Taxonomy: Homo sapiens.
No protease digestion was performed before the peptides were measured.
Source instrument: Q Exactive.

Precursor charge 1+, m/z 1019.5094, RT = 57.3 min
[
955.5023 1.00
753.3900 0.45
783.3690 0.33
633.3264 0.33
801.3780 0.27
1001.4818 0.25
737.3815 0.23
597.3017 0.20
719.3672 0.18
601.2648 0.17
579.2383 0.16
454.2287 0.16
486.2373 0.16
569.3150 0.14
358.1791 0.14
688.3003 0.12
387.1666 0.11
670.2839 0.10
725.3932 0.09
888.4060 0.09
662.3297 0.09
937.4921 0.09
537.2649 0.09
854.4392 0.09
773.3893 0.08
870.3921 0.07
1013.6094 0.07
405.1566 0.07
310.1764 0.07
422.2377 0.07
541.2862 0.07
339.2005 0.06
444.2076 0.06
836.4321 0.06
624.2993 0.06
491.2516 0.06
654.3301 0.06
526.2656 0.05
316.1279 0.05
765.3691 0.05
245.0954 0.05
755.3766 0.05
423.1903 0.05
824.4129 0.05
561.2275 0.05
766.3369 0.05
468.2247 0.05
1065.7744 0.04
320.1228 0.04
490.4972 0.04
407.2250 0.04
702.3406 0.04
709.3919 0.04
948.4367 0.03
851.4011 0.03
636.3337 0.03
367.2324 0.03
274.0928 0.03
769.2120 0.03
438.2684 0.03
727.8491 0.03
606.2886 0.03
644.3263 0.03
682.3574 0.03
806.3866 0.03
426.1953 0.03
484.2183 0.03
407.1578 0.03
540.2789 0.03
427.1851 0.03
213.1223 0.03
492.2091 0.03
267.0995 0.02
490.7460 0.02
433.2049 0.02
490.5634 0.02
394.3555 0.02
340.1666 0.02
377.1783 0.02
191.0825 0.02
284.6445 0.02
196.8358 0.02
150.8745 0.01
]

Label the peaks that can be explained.
m/z 662.3297: y6
m/z 245.0954: b2
m/z 358.1791: b3
m/z 486.2373: b4
m/z 601.2648: b5
m/z 688.3003: b6
m/z 801.3780: b7
m/z 888.4060: b8
m/z 644.3263: y6-H2O
m/z 422.2377: b4-CH4SO
m/z 468.2247: b4-H2O
m/z 537.2649: b5-CH4SO
m/z 624.2993: b6-CH4SO
m/z 670.2839: b6-H2O
m/z 737.3815: b7-CH4SO
m/z 783.3690: b7-H2O
m/z 824.4129: b8-CH4SO
m/z 870.3921: b8-H2O
m/z 773.3893: a7
m/z 955.5023: prec-CH4SO
m/z 339.2005: int PLQ
m/z 444.2076: int LQDS
m/z 454.2287: int PLQD

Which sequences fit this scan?
M[Oxidation]PLQDSISL [99%]

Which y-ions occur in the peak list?
y6.